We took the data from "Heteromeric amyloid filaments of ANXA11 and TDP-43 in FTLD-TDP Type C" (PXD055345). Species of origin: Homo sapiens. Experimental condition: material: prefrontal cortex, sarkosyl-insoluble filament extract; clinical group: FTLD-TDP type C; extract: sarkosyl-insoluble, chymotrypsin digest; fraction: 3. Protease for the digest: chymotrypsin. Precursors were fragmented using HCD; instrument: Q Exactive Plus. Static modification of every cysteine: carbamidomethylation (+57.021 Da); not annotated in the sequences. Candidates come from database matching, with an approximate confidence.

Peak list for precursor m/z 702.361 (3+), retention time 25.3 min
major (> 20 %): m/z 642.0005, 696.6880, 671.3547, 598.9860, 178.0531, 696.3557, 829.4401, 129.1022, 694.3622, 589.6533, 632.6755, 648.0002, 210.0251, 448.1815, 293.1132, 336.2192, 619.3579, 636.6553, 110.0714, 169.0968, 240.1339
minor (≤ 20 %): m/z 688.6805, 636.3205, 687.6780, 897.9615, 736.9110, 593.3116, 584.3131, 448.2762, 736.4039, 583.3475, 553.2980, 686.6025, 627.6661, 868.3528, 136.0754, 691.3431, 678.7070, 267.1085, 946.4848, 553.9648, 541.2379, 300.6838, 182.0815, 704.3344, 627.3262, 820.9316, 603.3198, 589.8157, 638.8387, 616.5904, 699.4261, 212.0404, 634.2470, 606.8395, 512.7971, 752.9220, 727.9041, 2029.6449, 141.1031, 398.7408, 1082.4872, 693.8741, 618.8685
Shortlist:
1. RRTVSVPVEGRPHGEHEY - secure
Modifications: none | Molecular formula: C90H141N31O28 | Protein match: Ras/Rap GTPase-activating protein SynGAP (SYNGAP1, Q96PV0) | Residues: 83-100 | Neutral mass: 2104.061 Da | Residues the ladder does not order: R1-S5, G10-R11, P12-H13, G14-E15
Explained peaks:
p-NH3+++: 696.6880
p-H2O+++: 696.3557
b15++: 829.4401
y3+: 448.1815
y2-H2O+: 293.1132
b11++: 619.3579
immonium H: 110.0714
b16++: 897.9615
b13++ isotope: 736.9110
b8++: 448.2762
b13++: 736.4039
y7+: 868.3528
immonium Y: 136.0754
y9++: 541.2379
b5++: 300.6838
y1+: 182.0815
b15-NH3++: 820.9316
b6+: 699.4261
y5+: 634.2470
b9++: 512.7971
b13-NH3++: 727.9041
b7++: 398.7408